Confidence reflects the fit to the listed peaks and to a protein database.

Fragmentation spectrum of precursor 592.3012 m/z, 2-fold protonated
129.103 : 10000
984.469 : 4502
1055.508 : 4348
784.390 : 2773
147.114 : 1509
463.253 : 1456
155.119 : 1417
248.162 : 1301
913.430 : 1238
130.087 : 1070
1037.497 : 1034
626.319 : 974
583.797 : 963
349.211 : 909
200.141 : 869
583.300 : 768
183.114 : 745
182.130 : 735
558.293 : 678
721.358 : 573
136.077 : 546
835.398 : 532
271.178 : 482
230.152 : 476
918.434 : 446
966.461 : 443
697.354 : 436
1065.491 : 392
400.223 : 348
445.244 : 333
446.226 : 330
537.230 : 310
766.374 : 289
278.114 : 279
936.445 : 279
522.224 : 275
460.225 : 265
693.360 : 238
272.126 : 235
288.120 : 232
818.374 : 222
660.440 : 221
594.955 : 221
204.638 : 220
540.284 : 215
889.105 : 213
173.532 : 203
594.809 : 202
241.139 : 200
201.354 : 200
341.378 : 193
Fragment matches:
147.114  y1 +K
248.162  y2 +T
349.211  y3 +T
463.253  y4 +N
626.319  y5 +Y
697.354  y6 +A
784.390  y7 +S
913.430  y8 +E
984.469  y9 +A
1055.508  y10 +A
200.141  b2 +KA
271.178  b3 +A
400.223  b4 +E
558.293  b6 +SA
721.358  b7 +Y
835.398  b8 +N
936.445  b9 +T
1037.497  b10 +T
129.103  y1-H2O
130.087  y1-NH3
230.152  y2-H2O
445.244  y4-H2O
446.226  y4-NH3
766.374  y7-H2O
966.461  y9-H2O
182.130  b2-H2O
183.114  b2-NH3
540.284  b6-H2O
818.374  b8-NH3
918.434  b9-H2O
693.360  a7
583.300  parent-H2O(2+)
583.797  parent-NH3(2+)
272.126  internal AAE
278.114  internal YN
288.120  internal AES
136.077  Y immonium
ID: KAAESAYNTTK, probability 0.99
Modifications: none
Molecular formula: C50H82N14O19
Error: -0.2 ppm
Explained intensity: 90%
Bonds covered: 10 of 10
Protein: Perilipin-4-like isoform X1 (LOC113502218, A0A7E5WFK9)
Residues: 123-133
Protein's organism: Trichoplusia ni

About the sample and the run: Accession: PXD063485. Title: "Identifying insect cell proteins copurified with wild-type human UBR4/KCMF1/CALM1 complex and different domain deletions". Biological source: Trichoplusia ni. Protease for the digest: trypsin. Spectra were acquired by HCD fragmentation; the instrument was Orbitrap Exploris 480.